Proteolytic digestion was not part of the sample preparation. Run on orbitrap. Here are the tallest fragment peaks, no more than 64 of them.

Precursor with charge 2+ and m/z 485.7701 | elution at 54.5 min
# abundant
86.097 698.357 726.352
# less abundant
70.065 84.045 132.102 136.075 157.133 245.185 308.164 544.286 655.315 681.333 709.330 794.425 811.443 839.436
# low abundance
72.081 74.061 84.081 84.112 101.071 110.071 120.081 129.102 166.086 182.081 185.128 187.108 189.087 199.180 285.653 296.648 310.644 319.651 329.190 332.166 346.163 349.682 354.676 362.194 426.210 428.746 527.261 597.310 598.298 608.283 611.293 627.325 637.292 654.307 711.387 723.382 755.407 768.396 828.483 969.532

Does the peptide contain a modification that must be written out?
No, none.

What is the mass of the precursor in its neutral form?
969.526 Da, where the mass equals 2 times (m/z − 1.00728).

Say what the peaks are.
| m/z | ion |
|---|---|
| 132.102 | y1 +L |
| 245.185 | y2 +L |
| 426.210 | b4 |
| 527.261 | b5 +T |
| 655.315 | b6 +Q |
| 726.352 | b7 +A |
| 839.436 | b8 +L |
| 319.651 | b6-NH3++ |
| 709.330 | b7-NH3 |
| 354.676 | b7-H2O++ |
| 698.357 | a7 |
| 811.443 | a8 |
| 157.133 | int(AL-CO) |
| 185.128 | int(AL) |
| 598.298 | int(PRDTQ) |
| 70.065 | immonium P |
| 74.061 | immonium T |
| 84.045 | immonium Q-NH3 |
| 86.097 | immonium L/I |
| 101.071 | immonium Q |

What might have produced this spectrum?
GPRDTQALL
Probability: 0.98
Alternative assignments: none close

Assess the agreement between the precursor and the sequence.
Taking 485.7694 as the calculated m/z, the error equals +1.3 ppm.